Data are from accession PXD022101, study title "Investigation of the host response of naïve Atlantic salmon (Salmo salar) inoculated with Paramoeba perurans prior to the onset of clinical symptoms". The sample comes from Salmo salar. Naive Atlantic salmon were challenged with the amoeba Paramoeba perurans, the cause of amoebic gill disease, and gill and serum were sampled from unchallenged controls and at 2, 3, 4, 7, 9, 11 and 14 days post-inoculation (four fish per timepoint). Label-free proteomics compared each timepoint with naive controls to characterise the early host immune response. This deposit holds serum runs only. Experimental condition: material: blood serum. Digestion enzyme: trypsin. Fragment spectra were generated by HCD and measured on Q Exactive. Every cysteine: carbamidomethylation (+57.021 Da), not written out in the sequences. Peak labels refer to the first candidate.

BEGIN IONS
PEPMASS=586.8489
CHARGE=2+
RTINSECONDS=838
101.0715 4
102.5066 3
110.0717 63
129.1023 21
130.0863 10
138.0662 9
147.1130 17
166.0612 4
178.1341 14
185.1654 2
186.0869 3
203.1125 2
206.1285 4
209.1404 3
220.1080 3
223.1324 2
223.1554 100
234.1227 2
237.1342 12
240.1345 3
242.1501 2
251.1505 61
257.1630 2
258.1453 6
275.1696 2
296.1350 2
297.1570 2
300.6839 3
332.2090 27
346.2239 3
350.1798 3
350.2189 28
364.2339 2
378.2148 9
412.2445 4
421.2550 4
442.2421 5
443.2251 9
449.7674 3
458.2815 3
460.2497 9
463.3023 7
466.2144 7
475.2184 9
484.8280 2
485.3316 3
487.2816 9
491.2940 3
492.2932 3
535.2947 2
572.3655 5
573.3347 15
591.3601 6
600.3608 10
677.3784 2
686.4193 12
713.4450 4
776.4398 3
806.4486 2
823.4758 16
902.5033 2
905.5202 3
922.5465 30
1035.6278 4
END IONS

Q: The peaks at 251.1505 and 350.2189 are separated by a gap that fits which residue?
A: With a residue mass of 99.0684, valine (V) matches the gap of 99.0684.

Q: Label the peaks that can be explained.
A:
147.11 y1 +K
275.17 y2 +Q
460.25 y4 +QG
573.33 y5 +I
686.42 y6 +I
823.48 y7 +H
412.24 y7^2
922.55 y8 +V
1035.63 y9 +I
251.15 b2 +HI
350.22 b3 +V
487.28 b4 +H
600.36 b5 +I
300.68 b5^2
713.45 b6 +I
421.26 b7^2 +Q
449.77 b8^2 +G
129.10 y1-H2O
130.09 y1-NH3
257.16 y2-H2O
258.15 y2-NH3
442.24 y4-H2O
443.23 y4-NH3
806.45 y7-NH3
905.52 y8-NH3
332.21 b3-H2O
223.16 a2
572.37 a5
186.09 internal QG
209.14 internal VH-CO
237.13 internal VH
242.15 internal IQ
364.23 internal HII
463.30 internal IVHI
492.29 internal HIIQ
101.07 immonium Q
110.07 immonium H

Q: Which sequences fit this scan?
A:
* HIVHIIQGQK | confident